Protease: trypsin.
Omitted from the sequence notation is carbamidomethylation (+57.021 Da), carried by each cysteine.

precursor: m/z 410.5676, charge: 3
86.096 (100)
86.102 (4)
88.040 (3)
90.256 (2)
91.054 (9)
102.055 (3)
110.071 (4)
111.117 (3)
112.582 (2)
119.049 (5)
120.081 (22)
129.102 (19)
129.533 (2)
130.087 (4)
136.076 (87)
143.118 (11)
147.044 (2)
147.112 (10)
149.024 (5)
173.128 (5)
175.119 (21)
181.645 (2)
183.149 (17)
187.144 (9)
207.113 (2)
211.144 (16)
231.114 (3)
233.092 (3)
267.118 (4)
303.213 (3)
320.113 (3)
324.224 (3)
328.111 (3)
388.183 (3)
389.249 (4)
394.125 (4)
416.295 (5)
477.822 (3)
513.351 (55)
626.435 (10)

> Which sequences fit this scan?
YDDPLIPLKR
ID confidence: very strong, 99%

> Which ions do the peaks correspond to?
86.096  immonium L/I
88.040  immonium D
136.076  immonium Y
175.119  y1+
183.149  internal PL-CO
211.144  internal PL
303.213  y2+
394.125  b3+
416.295  y3+
513.351  y4+
626.435  y5+

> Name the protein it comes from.
Acetone carboxylase subunit beta (BB406_06760, A0AAE5P038, Helicobacter pylori), residues 126 to 135; number of other genes with the same peptide: 33.

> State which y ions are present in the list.
y1, y2, y3, y4 and y5.